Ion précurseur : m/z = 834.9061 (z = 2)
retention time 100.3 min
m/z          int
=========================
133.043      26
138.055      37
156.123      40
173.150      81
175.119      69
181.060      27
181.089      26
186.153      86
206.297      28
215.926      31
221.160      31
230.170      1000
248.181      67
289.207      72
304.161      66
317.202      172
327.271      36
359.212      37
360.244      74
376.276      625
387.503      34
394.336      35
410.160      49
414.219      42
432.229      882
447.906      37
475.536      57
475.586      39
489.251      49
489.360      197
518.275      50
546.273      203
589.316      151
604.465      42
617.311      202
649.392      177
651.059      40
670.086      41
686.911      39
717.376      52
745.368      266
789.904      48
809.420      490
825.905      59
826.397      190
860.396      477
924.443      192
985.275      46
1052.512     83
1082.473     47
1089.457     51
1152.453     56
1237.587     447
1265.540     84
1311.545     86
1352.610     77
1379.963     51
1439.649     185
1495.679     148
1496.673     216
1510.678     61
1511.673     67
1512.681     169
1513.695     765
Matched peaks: 133.043: Imm-C(cam) | 230.170: intact tag | 289.207: a1 | 317.202: b1 | 376.276: y1 | 414.219: b2-H2O | 432.229: b2 | 489.251: b3 | 489.360: y2 | 518.275: a4 | 546.273: b4 | 589.316: a5 | 617.311: b5 | 649.392: y3 | 717.376: a6 | 745.368: b6 | 809.420: y4 | 825.905: precursor-H2O^2+ | 826.397: precursor-NH3^2+ | 860.396: b7 | 924.443: y5 | 1052.512: y6 | 1237.587: y9 | 1352.610: y10
Likeliest peptide: [TMT6plex]-SDGGAQDC[Carbamidomethyl]C[Carbamidomethyl]LK[TMT6plex] [0.99]
Modifications: a TMT 6/10/11-plex tag on the N-terminus, carbamidomethylation on C8, carbamidomethylation on C9 and a TMT 6/10/11-plex tag on K11 | Elemental formula: C61[13C]8H115N17[15N]2O24S2 | Calculated monoisotopic mass: 1667.8013 Da | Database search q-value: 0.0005 | Precursor neutral mass: 1667.798 Da | Specificity: one end was not made by the enzyme

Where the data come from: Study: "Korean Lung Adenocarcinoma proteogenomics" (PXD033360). Sample species: Homo sapiens. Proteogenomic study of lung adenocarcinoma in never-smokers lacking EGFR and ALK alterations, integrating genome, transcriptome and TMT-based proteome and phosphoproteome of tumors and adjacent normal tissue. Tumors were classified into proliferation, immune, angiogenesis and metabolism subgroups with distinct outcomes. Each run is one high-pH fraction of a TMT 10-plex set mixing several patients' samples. Conditions of this sample: material: lung tissue; clinical group: never-smoker lung adenocarcinoma without EGFR or ALK alteration; extract: tryptic peptides, high-pH reversed-phase fraction, global proteome; fraction: 22. The protein sample was treated with trypsin for digestion. Data were collected with HCD fragmentation on Q Exactive.